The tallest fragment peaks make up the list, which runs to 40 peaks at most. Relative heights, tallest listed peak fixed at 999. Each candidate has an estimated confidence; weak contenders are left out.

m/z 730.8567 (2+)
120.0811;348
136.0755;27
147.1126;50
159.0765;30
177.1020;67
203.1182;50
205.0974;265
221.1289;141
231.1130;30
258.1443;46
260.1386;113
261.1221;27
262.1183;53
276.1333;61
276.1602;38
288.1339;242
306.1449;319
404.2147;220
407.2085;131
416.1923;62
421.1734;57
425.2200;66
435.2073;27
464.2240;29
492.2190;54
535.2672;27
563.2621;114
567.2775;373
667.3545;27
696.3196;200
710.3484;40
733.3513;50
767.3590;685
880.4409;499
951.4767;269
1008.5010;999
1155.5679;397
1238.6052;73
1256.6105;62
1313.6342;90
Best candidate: FGTFGAIAEYGAEK, probability 99%
PTMs: none
Elemental formula: C68H97N15O21
Theoretical neutral mass: 1459.6983 Da
Precursor mass error: +0.3 ppm
Share of listed intensity explained: 86%
Fragment ions:
y1 +K	147.11
y4 +GAE	404.21
y5 +Y	567.28
y6 +E	696.32
y7 +A	767.36
y8 +I	880.44
y9 +A	951.48
y10 +G	1008.50
y11 +F	1155.57
y12 +T	1256.61
y13 +G	1313.63
b2 +FG	205.10
b3 +T	306.14
y2-H2O	258.14
y12-H2O	1238.61
b3-H2O	288.13
b4-H2O	435.21
b5-H2O	492.22
b6-H2O	563.26
a2	177.10
int(GT)	159.08
int(FGA)	276.13
int(AEYG)	421.17
immonium F	120.08
immonium Y	136.08

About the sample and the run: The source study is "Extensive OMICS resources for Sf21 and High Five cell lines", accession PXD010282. Species listed for the study: Spodoptera frugiperda and Trichoplusia ni. The sample: strain: High Five; material: cells; extract: tryptic peptides, high pH reversed-phase prefractionated; method: MaxQuant Andromeda peak list, HCD FTMS. Peptides were produced with trypsin as the protease. Fragments with a clear isotope pattern were recalculated as singly charged ions.